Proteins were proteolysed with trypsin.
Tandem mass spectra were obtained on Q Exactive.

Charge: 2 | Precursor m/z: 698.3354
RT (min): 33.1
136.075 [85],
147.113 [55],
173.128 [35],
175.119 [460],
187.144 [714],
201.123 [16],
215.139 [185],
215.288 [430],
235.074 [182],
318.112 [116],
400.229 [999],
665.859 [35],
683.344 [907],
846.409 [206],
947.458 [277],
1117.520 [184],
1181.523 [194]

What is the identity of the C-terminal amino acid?
R, arginine.

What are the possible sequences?
TISM(ox)TYPADPQR
Match confidence: 0.99

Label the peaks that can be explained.
- 175.119: y1
- 400.229: y3
- 683.344: y6
- 846.409: y7
- 947.458: y8
- 1181.523: y10
- 215.139: b2
- 1117.520: y10-64
- 187.144: a2
- 173.128: IS-28 internal
- 201.123: IS internal
- 235.074: SM(ox) internal
- 136.075: immonium Y

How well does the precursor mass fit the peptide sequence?
Expected m/z 698.3323; deviation +4.5 ppm.

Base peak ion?
The ion observed at m/z 400.229 is y3. It represents the last 3 residues (PQR), charge 1+.